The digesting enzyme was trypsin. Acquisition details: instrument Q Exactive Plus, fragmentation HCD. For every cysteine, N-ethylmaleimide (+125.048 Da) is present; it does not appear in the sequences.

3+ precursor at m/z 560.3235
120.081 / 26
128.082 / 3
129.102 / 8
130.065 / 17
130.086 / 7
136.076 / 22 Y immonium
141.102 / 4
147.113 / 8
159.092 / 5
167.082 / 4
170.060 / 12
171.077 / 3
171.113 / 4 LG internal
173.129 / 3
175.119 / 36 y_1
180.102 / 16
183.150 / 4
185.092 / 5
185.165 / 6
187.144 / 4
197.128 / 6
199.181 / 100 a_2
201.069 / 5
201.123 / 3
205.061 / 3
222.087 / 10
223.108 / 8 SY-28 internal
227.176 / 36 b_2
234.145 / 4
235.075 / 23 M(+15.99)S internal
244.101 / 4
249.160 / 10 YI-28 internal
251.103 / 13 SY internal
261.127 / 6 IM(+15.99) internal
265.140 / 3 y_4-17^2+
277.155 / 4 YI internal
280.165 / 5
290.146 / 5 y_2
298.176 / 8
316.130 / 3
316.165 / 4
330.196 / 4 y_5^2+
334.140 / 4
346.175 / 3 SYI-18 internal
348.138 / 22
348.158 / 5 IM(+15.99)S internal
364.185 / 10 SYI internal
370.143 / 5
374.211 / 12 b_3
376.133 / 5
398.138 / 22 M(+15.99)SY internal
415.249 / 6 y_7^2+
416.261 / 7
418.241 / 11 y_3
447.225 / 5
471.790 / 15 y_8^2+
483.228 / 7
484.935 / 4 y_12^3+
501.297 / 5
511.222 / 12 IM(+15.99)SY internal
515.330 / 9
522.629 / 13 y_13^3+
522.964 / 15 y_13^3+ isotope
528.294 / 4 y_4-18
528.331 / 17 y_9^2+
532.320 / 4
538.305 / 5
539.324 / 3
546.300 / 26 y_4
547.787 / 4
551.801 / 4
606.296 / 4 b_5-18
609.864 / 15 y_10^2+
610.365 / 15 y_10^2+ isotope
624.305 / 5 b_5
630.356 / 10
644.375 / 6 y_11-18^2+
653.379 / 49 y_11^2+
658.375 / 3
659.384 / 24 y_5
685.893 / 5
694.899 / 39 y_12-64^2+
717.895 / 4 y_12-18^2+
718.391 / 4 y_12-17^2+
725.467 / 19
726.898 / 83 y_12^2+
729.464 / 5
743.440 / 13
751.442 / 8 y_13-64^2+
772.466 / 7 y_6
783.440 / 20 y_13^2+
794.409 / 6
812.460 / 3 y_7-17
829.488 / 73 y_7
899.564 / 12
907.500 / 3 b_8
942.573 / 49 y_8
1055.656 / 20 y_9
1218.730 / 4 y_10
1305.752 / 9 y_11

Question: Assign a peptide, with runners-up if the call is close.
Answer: IIM(+15.99)SYILGLIQKDR
Estimated probability: 0.99